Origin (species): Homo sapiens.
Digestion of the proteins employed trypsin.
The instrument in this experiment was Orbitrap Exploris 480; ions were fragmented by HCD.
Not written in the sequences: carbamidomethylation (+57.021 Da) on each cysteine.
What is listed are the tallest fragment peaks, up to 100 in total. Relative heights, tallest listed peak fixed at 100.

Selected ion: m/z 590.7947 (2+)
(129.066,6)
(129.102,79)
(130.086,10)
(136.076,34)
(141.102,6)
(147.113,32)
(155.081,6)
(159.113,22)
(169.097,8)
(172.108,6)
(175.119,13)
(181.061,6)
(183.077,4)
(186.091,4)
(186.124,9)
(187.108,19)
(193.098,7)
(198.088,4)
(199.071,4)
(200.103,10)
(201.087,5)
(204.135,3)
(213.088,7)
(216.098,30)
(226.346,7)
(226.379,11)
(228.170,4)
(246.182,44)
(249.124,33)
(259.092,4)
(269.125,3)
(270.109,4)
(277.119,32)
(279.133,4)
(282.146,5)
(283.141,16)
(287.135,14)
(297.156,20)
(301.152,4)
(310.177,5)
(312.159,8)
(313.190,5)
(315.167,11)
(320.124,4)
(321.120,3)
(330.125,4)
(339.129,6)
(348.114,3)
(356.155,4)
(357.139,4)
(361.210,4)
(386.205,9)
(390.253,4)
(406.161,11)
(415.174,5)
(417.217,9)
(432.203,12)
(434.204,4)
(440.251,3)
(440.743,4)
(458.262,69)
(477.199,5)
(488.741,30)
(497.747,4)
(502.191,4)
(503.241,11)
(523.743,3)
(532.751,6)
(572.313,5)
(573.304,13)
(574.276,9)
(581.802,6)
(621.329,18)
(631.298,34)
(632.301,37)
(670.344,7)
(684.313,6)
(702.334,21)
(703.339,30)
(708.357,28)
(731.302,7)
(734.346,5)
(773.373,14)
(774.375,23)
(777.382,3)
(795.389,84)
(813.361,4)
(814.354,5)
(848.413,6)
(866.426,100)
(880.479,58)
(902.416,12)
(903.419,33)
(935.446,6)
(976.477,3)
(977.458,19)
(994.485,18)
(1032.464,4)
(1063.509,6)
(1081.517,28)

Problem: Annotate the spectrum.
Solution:
147.113 → y1 +K
246.182 → y2 +V
361.210 → y3 +D
458.262 → y4 +P
621.329 → y5 +Y
708.357 → y6 +S
795.389 → y7 +S
866.426 → y8 +A
994.485 → y9 +Q
497.747 → y9 2+
1081.517 → y10 +S
187.108 → b2 +VS
315.167 → b3 +Q
386.205 → b4 +A
129.102 → y1-H2O
130.086 → y1-NH3
228.170 → y2-H2O
440.251 → y4-H2O
777.382 → y7-H2O
848.413 → y8-H2O
976.477 → y9-H2O
977.458 → y9-NH3
488.741 → y9-H2O 2+
1063.509 → y10-H2O
532.751 → y10-NH3 2+
169.097 → b2-H2O
297.156 → b3-H2O
159.113 → a2
172.108 → internal QA-CO
198.088 → internal SQ-H2O
200.103 → internal QA
213.088 → internal PD
216.098 → internal SQ
269.125 → internal SQA-H2O
287.135 → internal SQA
136.076 → imm Y

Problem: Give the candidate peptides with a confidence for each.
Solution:
1) VSQASSYPDVK - firm
Looks chimeric with: FEEAAGAAPCR (2+, m/z 589.77): y1 175.119, b2 277.119, b3 406.161, y3 432.203, b4 477.199, y4 503.241, y5 574.276, y6 631.298, y7 702.334, y8 773.373, y9 902.416